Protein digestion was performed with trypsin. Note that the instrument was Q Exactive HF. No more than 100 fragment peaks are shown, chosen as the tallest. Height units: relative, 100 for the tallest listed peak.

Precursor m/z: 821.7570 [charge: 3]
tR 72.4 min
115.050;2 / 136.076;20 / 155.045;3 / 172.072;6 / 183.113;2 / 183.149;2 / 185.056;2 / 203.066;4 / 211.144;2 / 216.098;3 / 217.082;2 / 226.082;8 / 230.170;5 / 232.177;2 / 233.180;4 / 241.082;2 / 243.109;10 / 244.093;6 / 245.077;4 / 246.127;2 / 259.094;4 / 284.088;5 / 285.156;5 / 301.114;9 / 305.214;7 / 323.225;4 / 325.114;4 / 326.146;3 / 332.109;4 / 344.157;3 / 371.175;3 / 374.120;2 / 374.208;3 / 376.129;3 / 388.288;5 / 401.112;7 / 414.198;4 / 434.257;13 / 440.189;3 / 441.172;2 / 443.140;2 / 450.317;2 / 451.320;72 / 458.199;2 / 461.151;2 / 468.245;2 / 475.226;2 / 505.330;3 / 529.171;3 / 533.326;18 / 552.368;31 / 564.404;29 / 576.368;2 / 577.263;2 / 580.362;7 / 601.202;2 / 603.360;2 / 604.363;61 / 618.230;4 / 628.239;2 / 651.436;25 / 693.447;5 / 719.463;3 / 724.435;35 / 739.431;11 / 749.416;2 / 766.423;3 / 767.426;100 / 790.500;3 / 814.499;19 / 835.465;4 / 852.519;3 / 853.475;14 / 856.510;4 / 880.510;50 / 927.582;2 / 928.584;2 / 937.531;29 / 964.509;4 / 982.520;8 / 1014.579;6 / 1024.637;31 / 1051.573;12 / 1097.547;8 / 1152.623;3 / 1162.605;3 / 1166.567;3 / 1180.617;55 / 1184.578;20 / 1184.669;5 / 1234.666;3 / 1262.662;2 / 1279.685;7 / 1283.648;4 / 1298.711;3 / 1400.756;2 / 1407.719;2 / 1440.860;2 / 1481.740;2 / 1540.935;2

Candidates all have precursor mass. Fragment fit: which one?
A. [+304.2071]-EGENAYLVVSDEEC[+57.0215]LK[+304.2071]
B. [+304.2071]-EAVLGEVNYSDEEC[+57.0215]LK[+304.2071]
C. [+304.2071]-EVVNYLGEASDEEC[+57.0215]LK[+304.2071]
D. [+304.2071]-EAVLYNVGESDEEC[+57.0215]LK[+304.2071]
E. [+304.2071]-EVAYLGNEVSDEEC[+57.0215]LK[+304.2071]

E.

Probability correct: 0.99
Ions assigned: 451.32 is y1, 564.40 is y2, 724.44 is y3, 853.48 is y4, 982.52 is y5, 1097.55 is y6, 1184.58 is y7, 1283.65 is y8, 434.26 is b1, 533.33 is b2, 604.36 is b3, 767.43 is b4, 880.51 is b5, 937.53 is b6, 1051.57 is b7, 1180.62 is b8, 1279.69 is b9, 1481.74 is b11, 835.47 is y4-H2O, 964.51 is y5-H2O, 1166.57 is y7-H2O, 749.42 is b4-H2O, 1162.61 is b8-H2O, 1262.66 is b9-NH3, 505.33 is a2, 576.37 is a3, 739.43 is a4, 852.52 is a5, 1152.62 is a8, 172.07 is internal GN, 185.06 is internal SD-H2O, 203.07 is internal SD, 216.10 is internal NE-CO, 217.08 is internal DE-CO, 226.08 is internal NE-H2O, 241.08 is internal EE-H2O, 244.09 is internal NE, 245.08 is internal DE, 259.09 is internal EE, 285.16 is internal LGN, 301.11 is internal GNE, 332.11 is internal SDE, 374.12 is internal DEE, 414.20 is internal LGNE, 461.15 is internal SDEE, 136.08 is Y immonium, 305.21 is whole tag